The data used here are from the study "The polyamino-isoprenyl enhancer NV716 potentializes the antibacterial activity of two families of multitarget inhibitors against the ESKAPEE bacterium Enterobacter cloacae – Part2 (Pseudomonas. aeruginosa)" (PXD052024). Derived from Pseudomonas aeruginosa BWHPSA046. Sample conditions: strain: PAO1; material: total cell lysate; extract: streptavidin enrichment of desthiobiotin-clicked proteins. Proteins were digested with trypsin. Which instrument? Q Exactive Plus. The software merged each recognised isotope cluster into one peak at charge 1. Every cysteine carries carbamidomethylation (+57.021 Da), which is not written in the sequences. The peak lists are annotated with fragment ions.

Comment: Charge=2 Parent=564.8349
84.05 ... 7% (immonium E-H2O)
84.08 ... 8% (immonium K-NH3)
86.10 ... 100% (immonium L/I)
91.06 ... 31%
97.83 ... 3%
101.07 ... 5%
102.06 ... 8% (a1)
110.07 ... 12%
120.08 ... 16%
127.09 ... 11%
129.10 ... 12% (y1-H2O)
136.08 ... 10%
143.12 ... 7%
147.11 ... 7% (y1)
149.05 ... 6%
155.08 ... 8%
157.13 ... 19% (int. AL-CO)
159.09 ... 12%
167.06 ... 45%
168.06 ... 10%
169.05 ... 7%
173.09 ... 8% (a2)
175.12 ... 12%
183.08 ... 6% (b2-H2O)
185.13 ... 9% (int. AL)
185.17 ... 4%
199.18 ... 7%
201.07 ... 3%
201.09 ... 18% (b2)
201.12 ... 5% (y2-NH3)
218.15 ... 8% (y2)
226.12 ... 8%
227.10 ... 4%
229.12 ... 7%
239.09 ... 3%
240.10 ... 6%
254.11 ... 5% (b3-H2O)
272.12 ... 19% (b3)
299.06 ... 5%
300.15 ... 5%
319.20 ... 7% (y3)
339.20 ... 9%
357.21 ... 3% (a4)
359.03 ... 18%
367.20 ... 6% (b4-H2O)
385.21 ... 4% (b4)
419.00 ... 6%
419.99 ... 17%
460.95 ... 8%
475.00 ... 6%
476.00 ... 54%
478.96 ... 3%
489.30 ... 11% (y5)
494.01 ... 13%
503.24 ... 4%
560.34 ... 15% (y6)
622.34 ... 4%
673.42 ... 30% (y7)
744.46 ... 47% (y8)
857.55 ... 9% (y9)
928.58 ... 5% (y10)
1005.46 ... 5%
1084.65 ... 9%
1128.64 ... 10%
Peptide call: EAALALAGLTAK
Assignment confidence: almost certain, 99%
Next best: nothing close
Modifications: none; Molecular formula: C50H89N13O16; Monoisotopic mass: 1127.6550 Da; Bond coverage: 9 of 11; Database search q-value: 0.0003; Species: Pseudomonas aeruginosa; Neutral mass: 1127.655 Da; Order not shown by the fragments: E1-A2, G8-L9